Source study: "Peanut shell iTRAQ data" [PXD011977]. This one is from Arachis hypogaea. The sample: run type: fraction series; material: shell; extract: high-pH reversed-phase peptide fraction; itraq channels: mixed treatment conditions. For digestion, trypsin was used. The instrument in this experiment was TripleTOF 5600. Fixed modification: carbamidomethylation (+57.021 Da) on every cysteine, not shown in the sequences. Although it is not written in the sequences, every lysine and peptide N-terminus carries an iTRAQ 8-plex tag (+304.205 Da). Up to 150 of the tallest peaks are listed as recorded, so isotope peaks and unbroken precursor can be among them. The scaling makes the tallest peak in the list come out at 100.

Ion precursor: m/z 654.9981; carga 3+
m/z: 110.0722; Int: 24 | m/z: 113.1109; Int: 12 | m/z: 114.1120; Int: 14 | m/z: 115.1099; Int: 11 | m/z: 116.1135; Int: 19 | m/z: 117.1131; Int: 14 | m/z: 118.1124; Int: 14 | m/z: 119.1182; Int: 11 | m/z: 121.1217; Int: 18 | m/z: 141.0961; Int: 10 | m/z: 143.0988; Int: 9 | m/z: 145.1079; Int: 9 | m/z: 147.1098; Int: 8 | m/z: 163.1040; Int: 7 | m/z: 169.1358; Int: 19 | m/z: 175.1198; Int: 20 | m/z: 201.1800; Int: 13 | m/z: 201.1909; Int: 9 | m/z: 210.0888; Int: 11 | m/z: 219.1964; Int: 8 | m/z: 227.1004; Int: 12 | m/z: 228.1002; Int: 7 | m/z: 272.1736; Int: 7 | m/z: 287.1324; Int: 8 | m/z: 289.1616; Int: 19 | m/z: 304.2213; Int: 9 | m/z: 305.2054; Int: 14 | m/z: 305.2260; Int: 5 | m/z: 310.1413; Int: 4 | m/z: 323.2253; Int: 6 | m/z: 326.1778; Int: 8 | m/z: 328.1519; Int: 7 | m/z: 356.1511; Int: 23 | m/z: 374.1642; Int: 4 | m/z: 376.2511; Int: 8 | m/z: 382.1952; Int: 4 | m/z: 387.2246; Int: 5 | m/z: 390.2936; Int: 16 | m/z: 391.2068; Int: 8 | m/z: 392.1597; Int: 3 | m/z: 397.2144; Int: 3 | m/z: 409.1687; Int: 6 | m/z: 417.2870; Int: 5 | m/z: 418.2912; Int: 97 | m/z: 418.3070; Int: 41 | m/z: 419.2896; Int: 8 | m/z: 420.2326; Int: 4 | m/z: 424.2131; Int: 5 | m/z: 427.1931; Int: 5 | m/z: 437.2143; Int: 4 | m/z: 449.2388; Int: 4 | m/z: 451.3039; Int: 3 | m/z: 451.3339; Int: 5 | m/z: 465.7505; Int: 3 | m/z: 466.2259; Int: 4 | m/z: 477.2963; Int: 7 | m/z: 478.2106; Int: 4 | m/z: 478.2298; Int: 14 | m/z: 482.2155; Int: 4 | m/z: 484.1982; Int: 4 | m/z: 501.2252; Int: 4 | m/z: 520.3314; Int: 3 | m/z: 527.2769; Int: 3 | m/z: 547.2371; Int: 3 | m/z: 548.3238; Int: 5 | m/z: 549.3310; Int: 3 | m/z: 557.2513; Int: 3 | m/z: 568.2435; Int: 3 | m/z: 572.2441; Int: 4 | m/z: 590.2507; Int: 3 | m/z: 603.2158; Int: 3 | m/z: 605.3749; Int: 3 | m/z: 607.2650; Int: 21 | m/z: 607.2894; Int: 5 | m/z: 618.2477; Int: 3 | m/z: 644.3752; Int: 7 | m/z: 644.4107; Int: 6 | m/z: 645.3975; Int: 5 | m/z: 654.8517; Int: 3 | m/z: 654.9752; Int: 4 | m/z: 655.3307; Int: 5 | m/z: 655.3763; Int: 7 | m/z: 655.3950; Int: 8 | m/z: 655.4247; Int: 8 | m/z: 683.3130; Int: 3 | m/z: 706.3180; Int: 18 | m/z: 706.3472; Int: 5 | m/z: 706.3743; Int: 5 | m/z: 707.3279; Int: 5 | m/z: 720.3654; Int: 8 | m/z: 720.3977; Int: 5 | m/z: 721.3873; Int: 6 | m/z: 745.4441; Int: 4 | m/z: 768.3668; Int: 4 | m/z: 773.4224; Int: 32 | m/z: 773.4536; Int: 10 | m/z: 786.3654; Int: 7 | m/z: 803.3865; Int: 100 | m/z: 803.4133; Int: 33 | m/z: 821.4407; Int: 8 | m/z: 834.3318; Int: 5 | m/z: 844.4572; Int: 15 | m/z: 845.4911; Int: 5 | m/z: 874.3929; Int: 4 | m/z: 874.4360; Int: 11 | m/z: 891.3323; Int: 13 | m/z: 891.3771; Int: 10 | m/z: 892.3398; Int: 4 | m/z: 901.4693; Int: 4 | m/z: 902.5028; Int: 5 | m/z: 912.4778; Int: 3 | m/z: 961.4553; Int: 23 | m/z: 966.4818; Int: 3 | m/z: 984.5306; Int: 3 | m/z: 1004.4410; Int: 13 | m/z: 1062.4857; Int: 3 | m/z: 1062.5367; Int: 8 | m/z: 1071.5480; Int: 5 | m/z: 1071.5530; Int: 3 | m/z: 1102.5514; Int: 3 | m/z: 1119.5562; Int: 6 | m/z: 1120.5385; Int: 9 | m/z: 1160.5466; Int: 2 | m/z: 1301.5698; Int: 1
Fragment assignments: y1 +R = 175.1198 | y4 +SSE = 478.2298 | y5 +E = 607.2650 | y6 +V = 706.3472 | y7 +P = 803.3865 | y8 +A = 874.4360 | y9 +S = 961.4553 | y10 +T = 1062.4857 | b1 +L = 418.2912 | b4 +PEE = 773.4224 | b5 +A = 844.4572 | y2-17 = 287.1324 | y3-17 = 374.1642 | y5-17 = 590.2507 | y7-17 = 786.3654 | y13-18 = 1301.5698 | b7-18 = 984.5306 | b8-18 = 1071.5530 | a1 = 390.2936 | reporter ion = 113.1109 | reporter ion = 114.1120 | reporter ion = 115.1099 | reporter ion = 116.1135 | reporter ion = 117.1131 | reporter ion = 118.1124 | reporter ion = 119.1182 | reporter ion = 121.1217
Possible sequences:
1. LPEEAGTSAPVESSER 0.99
Modifications: only the fixed ones
Elemental formula: C75[13C]7H135N22[15N]O32
Calculated mass: 1961.9849 Da
Precursor error: -6.3 ppm
Share of listed intensity explained: 41%
Backbone bonds with an ion: 11 of 15
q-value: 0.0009